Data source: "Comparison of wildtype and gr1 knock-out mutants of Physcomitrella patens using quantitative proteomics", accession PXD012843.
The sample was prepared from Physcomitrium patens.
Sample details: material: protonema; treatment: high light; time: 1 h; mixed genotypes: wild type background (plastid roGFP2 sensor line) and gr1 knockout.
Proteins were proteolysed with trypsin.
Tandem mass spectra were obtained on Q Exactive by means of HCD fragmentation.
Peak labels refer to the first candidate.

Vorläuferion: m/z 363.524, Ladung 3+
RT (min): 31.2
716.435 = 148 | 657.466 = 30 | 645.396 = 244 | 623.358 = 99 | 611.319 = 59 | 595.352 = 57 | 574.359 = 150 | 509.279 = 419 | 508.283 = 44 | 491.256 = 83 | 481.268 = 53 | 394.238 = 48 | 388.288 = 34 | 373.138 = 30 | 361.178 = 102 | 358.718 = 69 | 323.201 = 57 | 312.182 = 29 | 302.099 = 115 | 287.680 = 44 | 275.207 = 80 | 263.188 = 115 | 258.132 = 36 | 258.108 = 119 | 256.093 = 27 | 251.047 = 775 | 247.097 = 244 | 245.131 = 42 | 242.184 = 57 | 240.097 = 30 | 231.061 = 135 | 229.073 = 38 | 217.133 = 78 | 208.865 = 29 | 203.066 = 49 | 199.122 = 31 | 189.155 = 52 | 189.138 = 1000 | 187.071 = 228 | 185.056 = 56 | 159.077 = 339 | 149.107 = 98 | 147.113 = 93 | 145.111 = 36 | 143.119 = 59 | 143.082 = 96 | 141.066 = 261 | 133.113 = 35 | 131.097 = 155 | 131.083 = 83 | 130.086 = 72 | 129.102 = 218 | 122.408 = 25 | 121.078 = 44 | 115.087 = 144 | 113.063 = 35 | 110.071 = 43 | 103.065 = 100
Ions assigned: 147.113: y1; 275.207: y2; 388.288: y3; 574.359: y5; 287.680: y5²⁺; 645.396: y6; 323.201: y6²⁺; 716.435: y7; 358.718: y7²⁺; 394.238: y8²⁺; 187.071: b2; 302.099: b3; 373.138: b4; 129.102: y1-H2O; 130.086: y1-NH3; 159.077: a2; 258.108: internal DAA
Hits:
  ADDAAAGELKK (very high, 99%)
PTMs: none
Elemental formula: C45H77N13O18
Calculated mass: 1087.5510 Da
Explained intensity: 30%
Bonds covered: 8 of 10
Neutral mass: 1087.550 Da
Termini: one end was not made by the enzyme
Order not shown by the fragments: A1-D2, G7-E8